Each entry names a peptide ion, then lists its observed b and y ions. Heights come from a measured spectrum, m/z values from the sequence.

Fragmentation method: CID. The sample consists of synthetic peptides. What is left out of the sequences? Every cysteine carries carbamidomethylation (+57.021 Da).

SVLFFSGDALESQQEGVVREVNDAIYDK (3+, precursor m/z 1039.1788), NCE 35
300.19	1	b3
419.70	1	y7^2
425.20	4	y3
447.26	3	b4
594.33	2	b5
609.32	7	y5
611.81	5	y10^2
661.34	7	y11^2
681.36	2	b6
724.35	1	y6
738.38	3	b7
739.39	11	y13^2
803.91	4	y14^2
838.39	3	y7
853.41	3	b8
867.94	8	y15^2
924.45	6	b9
931.97	7	y16^2
937.46	2	y8
975.48	45	y17^2
1025.52	2	b19^2
1066.51	3	y9
1096.55	34	y19^2
1132.06	26	y20^2
1139.57	1	b21^2
1166.57	5	b11
1189.58	20	y21^2
1218.09	67	y22^2
1222.61	2	y10
1253.60	8	b12
1261.60	100	y23^2
1289.62	1	b24^2
1335.14	94	y24^2
1346.17	3	b25^2
1381.66	1	b13
1408.67	44	y25^2
1427.70	1	b26^2
1465.21	15	y26^2
1485.21	2	b27^2
1509.72	2	b14
1638.76	2	b15

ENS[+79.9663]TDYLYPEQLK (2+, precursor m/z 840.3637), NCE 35
388.26	2	y3
517.30	1	y4
614.35	100	y5
627.17	2	b5
777.41	52	y6
790.23	1	b6
890.50	12	y7
903.31	4	b7
1053.56	7	y8
1066.38	9	b8
1168.59	3	y9
1269.64	1	y10

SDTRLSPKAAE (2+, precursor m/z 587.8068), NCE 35
219.10	1	y2
290.13	1	y3
443.24	2	b8^2
460.22	2	b4
478.76	20	b9^2
486.78	100	y9^2
514.28	20	b10^2
515.28	6	y5
573.30	3	b5
660.33	14	b6
885.48	8	b8
956.52	2	b9

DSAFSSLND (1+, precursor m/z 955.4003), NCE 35
421.17	7	b4
448.20	9	y4
508.20	16	b5
535.24	30	y5
595.24	30	b6
682.30	40	y6
708.32	100	b7
753.34	17	y7
822.36	90	b8
840.37	11	y8

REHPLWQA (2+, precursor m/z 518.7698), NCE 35
218.11	7	y2
286.15	4	b2
404.19	15	y3
410.22	12	b6^2
423.21	34	b3
440.72	7	y7^2
474.25	100	b7^2
614.33	26	y5
633.35	32	b5
751.39	4	y6
819.43	29	b6

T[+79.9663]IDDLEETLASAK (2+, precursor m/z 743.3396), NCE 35
218.15	7	y2
295.11	10	b2
305.18	55	y3
360.20	23	y7^2
376.22	43	y4
410.13	18	b3
481.26	20	y9^2
489.30	40	y5
525.16	19	b4
538.78	38	y10^2
590.35	45	y6
596.29	20	y11^2
638.24	25	b5
652.83	9	y12^2
719.39	100	y7
767.29	44	b6
848.44	84	y8
896.33	6	b7
961.52	15	y9
997.38	12	b8
1076.55	20	y10
1110.46	4	b9
1181.50	10	b10
1191.57	55	y11
1268.53	3	b11
1339.57	8	b12

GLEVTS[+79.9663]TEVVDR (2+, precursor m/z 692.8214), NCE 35
290.15	67	y2
300.16	37	b3
359.69	7	y6^2
389.21	100	y3
399.22	44	b4
488.28	64	y4
493.71	8	y8^2
500.27	38	b5
543.25	9	y9^2
607.77	60	y10^2
617.33	51	y5
664.31	56	y11^2
667.27	8	b6
718.37	18	y6
768.32	3	b7
885.37	48	y7
897.36	13	b8
986.42	80	y8
996.43	34	b9
1085.49	50	y9
1095.50	34	b10
1210.52	8	b11
1214.53	12	y10

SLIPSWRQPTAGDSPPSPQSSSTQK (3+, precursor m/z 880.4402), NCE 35
314.21	3	b3
550.28	1	y5
572.29	41	y11^2
583.82	2	b10^2
615.80	5	y12^2
619.34	1	b11^2
637.32	2	y6
647.85	2	b12^2
701.83	2	y14^2
705.36	2	b13^2
737.34	2	y15^2
748.88	9	b14^2
765.37	1	y7
797.40	6	b15^2
836.39	7	y17^2
840.47	1	b7
845.93	2	b16^2
862.43	9	y8
949.46	1	y9
968.53	6	b8
978.47	4	y19^2
1002.00	3	b19^2
1045.52	1	b20^2
1046.51	9	y10
1071.51	2	y20^2
1143.56	9	y11
1163.56	100	y22^2
1166.63	2	b10
1183.07	3	b23^2
1220.10	1	y23^2
1230.60	4	y12
1237.67	1	b11
1247.10	3	b24^2
1402.64	1	y14
1409.72	2	b13
1496.75	7	b14